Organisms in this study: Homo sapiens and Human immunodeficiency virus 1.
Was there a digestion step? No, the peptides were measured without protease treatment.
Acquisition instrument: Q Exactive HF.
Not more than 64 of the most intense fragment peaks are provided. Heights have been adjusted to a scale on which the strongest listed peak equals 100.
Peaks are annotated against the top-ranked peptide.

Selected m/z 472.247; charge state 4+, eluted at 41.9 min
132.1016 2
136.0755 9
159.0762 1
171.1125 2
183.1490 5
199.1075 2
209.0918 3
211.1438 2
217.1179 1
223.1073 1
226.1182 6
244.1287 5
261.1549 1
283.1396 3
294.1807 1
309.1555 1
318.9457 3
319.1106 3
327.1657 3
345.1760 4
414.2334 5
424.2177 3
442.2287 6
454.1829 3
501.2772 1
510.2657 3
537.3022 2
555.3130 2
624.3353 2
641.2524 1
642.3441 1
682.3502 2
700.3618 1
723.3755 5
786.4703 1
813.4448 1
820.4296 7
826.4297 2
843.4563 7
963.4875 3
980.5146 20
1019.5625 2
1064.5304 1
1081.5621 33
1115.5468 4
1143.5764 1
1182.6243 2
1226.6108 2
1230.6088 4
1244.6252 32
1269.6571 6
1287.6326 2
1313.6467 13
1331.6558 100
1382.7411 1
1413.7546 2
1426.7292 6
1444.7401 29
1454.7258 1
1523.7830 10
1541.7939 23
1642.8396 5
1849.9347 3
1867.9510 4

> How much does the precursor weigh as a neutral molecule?
The expression (m/z − 1.00728) × 4 evaluates to 1884.959 Da.

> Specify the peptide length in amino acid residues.
16 amino acid residues.

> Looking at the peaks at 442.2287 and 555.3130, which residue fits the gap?
Measured gap 113.0843 versus residue mass 113.0841: a match to leucine or isoleucine (L/I).

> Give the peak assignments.
217.1179 -> y2, 501.2772 -> y5, 843.4563 -> y7, 980.5146 -> y8, 1081.5621 -> y9, 1244.6252 -> y10, 1331.6558 -> y11, 1444.7401 -> y12, 1541.7939 -> y13, 1642.8396 -> y14, 244.1287 -> b2, 345.1760 -> b3, 442.2287 -> b4, 555.3130 -> b5, 642.3441 -> b6, 199.1075 -> y2-H2O, 826.4297 -> y7-NH3, 963.4875 -> y8-NH3, 1064.5304 -> y9-NH3, 1226.6108 -> y10-H2O, 1313.6467 -> y11-H2O, 1426.7292 -> y12-H2O, 1523.7830 -> y13-H2O, 226.1182 -> b2-H2O, 327.1657 -> b3-H2O, 424.2177 -> b4-H2O, 537.3022 -> b5-H2O, 624.3353 -> b6-H2O, 414.2334 -> a4, 183.1490 -> internal-PL-CO, 211.1438 -> internal-PL, 136.0755 -> immonium Y

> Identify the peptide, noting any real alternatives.
DKTPLSYTHWRAGRPT (prob. 0.99)

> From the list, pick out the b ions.
b2, b3, b4, b5 and b6.

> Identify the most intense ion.
m/z 1331.6558 is labelled y11, which refers to the last 11 residues (SYTHWRAGRPT), charge 1+.

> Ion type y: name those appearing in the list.
y2, y5, y7, y8, y9, y10, y11, y12, y13 and y14.

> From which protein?
Lymphocyte antigen 75 (LY75, O60449, Homo sapiens), residues 1327 to 1342.